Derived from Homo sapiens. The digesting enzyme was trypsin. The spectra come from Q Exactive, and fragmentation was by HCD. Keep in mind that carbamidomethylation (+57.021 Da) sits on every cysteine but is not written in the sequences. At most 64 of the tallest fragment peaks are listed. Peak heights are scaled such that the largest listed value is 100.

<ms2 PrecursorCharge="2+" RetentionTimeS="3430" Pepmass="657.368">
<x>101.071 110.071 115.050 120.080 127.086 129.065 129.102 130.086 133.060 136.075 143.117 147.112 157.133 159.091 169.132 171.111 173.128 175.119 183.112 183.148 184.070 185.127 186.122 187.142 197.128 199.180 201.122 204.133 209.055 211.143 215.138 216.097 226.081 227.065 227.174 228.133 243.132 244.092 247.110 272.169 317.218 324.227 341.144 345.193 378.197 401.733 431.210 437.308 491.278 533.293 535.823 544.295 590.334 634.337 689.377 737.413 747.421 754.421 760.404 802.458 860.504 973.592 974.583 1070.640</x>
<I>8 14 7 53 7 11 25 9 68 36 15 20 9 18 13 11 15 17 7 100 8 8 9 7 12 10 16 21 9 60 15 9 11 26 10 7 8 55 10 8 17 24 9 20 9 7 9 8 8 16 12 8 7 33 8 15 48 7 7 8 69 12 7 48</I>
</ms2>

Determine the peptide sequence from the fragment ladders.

Given a precursor m/z of 657.368 and a charge of 2+, the neutral mass equals 1312.721 Da.

y series, read from the C-terminus, beginning at water plus a proton (19.018):
y1 147.112: +128.094 = K
y2 204.133: +57.021 = G
y3 317.218: +113.085 = L/I
y5 533.293: +216.075 = a gap consistent with D + T, or E + S
y6 634.337: +101.044 = T
y7 747.421: +113.084 = L/I
y8 860.504: +113.083 = L/I
y9 973.592: +113.088 = L/I
y10 1070.640: +97.048 = P
Delta mass, final y ion to intact peptide (MH+): 243.09 = a gap consistent with D + Q, or E + N, or G + W

b fragments, read from the N-terminus, starting with one proton (1.007):
b2 244.092: +243.085 = a gap consistent with D + Q, or E + N, or G + W
b3 341.144: +97.052 = P

Putting the steps together: <gap 243.085>PLLLT<gap 216.075>LGK. This is not a full sequence. Read L as L or I.

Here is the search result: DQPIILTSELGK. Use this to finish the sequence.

243.085 = DQ (calculated 243.086)
216.075 = SE (calculated 216.075)
Calculated mass 1312.724 Da; observed 1312.721 Da.

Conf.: 0.99
Identified fragments:
m/z 101.07: immonium Q
m/z 129.10: y1-H2O
m/z 130.09: y1-NH3
m/z 147.11: y1
m/z 186.12: y2-H2O
m/z 204.13: y2
m/z 216.10: a2
m/z 226.08: b2-H2O
m/z 227.07: b2-NH3
m/z 244.09: b2
m/z 317.22: y3
m/z 324.23: int(PII)
m/z 341.14: b3
m/z 431.21: int(LTSE)
m/z 437.31: int(PIIL)
m/z 533.29: y5
m/z 535.82: y10++
m/z 634.34: y6
m/z 747.42: y7
m/z 860.50: y8
m/z 973.59: y9
m/z 1070.64: y10